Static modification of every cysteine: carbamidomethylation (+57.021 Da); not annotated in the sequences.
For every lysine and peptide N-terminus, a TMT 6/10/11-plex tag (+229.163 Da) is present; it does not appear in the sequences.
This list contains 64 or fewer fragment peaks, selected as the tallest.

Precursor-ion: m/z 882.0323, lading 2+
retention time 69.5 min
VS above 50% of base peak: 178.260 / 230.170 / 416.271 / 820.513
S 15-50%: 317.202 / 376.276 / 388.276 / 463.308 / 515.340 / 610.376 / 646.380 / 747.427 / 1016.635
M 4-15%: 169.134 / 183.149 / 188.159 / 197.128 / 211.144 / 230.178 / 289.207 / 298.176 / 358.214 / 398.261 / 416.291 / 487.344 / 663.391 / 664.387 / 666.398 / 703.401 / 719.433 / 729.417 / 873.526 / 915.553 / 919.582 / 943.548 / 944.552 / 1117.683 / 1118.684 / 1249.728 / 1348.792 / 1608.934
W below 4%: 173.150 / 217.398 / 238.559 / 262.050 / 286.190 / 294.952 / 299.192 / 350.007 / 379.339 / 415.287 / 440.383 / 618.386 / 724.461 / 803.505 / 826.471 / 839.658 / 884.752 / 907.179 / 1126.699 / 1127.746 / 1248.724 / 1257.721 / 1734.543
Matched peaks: y1 +K at 376.276, y2 +S at 463.308, y3 +F at 610.376, y5 +PL at 820.513, y6 +V at 919.582, y7 +P at 1016.635, y8 +T at 1117.683, y9 +M at 1248.724, b1 +S at 317.202, b2 +V at 416.271, b3 +V at 515.340, b4 +M at 646.380, b5 +T at 747.427, b7 +PV at 943.548, b2-H2O at 398.261, b5-H2O at 729.417, b6-H2O at 826.471, a1 at 289.207, a2 at 388.276, a3 at 487.344, a4 at 618.386, a5 at 719.433, a7 at 915.553, precursor-NH3^2 at 873.526, internal-PV-CO at 169.134, internal-PL-CO at 183.149, internal-PV at 197.128, internal-PL at 211.144, internal-TPV at 298.176, internal-PLF at 358.214, tag ion at 230.170, b7 M+1 at 944.552
Match: SVVMTPVPLFSK [99%]
Mods: only the fixed ones
Chemical formula: C77[13C]8H141N15[15N]2O20S
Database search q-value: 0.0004
Stretches of unproven order: P8-L9

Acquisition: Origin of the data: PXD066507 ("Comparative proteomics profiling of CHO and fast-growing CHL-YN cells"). Sample organism: Cricetulus griseus. Sample details: tmt channels: CHO-K1-IgG cells, CHL-YN-IgG cells, lung tissue (triplicates); fraction: 23. Digestion enzyme: trypsin. Peptides were fragmented with HCD and the spectra were recorded on Orbitrap Fusion Lumos.